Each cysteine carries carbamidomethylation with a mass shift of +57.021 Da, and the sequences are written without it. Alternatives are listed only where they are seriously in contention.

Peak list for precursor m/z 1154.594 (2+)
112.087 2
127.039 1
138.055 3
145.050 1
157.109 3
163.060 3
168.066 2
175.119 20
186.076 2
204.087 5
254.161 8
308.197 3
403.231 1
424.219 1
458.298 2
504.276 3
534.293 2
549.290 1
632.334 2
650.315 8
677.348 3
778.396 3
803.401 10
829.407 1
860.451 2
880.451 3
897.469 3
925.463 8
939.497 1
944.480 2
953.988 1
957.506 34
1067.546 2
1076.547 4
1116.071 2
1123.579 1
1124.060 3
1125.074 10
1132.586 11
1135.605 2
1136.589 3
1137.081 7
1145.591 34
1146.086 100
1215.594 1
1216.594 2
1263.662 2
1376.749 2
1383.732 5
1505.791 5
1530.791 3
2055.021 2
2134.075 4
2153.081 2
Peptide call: RPASHQTFPLQLENGQTVER (secure, 99%)
Modifications: none
Chemical formula: C99H158N32O32
Bond coverage: 14 of 19
Protein: Protein argonaute-3 (AGO3, Q9H9G7)
Location: 288-307
Species: Homo sapiens
Peak labels:
112.087 2 immonium R-NH3
127.039 1 n/a
138.055 3 n/a
145.050 1 n/a
157.109 3 y1-H2O
163.060 3 n/a
168.066 2 n/a
175.119 20 y1
186.076 2 n/a
204.087 5 n/a
254.161 8 b2
308.197 3 n/a
403.231 1 y3
424.219 1 n/a
458.298 2 n/a
504.276 3 y4
534.293 2 n/a
549.290 1 b5
632.334 2 y5
650.315 8 n/a
677.348 3 b6
778.396 3 b7
803.401 10 y7
829.407 1 n/a
860.451 2 n/a
880.451 3 y15^2+
897.469 3 a8
925.463 8 b8
939.497 1 n/a
944.480 2 b17-H2O^2+
953.988 1 n/a
957.506 34 n/a
1067.546 2 b19^2+
1076.547 4 y19^2+
1116.071 2 n/a
1123.579 1 n/a
1124.060 3 n/a
1125.074 10 n/a
1132.586 11 n/a
1135.605 2 b10
1136.589 3 n/a
1137.081 7 n/a
1145.591 34 p-H2O^2+
1146.086 100 p-NH3^2+
1215.594 1 n/a
1216.594 2 n/a
1263.662 2 b11
1376.749 2 b12
1383.732 5 y12
1505.791 5 b13
1530.791 3 y13
2055.021 2 y18
2134.075 4 b19
2153.081 2 n/a

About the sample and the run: Sample from Homo sapiens. Sample conditions: material: bladder tissue; method: LC-MS/MS, Q Exactive HF. Proteolytic enzyme: trypsin. Fragment ions were generated by HCD.